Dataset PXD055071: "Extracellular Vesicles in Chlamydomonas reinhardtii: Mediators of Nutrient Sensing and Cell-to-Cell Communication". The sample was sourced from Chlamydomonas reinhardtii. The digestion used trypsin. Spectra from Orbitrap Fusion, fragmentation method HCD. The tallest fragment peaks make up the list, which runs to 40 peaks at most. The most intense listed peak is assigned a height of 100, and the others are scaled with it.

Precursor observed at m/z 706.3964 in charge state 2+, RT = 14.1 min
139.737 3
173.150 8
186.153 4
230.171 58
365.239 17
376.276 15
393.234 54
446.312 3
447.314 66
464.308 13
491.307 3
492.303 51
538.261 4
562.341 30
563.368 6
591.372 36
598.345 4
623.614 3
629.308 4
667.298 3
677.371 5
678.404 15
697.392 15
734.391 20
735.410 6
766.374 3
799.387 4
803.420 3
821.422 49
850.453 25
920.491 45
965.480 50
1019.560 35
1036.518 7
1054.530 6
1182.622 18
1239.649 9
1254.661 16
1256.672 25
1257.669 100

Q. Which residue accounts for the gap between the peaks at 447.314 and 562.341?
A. The spacing of 115.027 matches aspartate (D), whose residue mass is 115.027.

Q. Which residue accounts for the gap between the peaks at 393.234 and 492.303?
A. Gap 99.069: valine (V), residue mass 99.068.

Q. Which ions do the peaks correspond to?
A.
230.171  whole tag
365.239  a1
376.276  y1
393.234  b1
447.314  y2
464.308  a2
492.303  b2
562.341  y3
591.372  b3
677.371  y4
678.404  b4
697.392  prec-H2O 2+
734.391  y5
821.422  y6
850.453  b6
920.491  y7
965.480  b7
1019.560  y8
1036.518  b8

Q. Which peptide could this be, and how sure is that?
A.
- (tmt)-YVVSGDDAK(tmt) - 0.99